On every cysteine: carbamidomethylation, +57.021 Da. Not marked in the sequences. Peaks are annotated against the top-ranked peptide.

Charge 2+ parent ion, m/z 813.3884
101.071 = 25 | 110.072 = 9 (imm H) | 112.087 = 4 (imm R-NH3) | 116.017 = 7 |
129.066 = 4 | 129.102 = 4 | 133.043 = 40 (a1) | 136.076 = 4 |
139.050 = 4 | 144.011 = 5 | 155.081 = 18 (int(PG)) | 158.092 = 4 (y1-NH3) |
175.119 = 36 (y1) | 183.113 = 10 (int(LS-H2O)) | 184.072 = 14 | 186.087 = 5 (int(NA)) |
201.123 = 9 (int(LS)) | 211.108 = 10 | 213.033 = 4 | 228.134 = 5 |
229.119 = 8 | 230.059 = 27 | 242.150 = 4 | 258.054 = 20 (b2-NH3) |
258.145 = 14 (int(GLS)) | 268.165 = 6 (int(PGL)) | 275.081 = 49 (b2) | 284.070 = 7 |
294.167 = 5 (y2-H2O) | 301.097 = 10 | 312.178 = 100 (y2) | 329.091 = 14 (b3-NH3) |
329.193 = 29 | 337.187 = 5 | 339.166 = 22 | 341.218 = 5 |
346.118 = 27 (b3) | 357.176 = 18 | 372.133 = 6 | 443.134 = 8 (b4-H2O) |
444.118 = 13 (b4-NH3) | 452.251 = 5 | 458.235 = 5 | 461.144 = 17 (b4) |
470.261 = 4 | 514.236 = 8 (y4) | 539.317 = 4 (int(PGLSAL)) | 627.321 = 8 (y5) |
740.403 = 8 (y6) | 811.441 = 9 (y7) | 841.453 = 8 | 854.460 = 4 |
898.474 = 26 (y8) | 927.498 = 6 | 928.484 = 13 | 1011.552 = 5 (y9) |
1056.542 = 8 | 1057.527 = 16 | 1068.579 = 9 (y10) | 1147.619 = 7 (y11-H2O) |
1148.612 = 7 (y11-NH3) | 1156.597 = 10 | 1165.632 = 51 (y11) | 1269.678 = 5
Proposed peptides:
* CNADPGLSALLSDHR 0.99
Calculated mass: 1624.7628 Da
Bond coverage: 12 of 14
Order not shown by the fragments: C1-N2, S12-D13

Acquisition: This sample is of Rattus norvegicus origin. Sample details: method: nanoLC-MS/MS, data-dependent acquisition, label-free. Protease used: trypsin.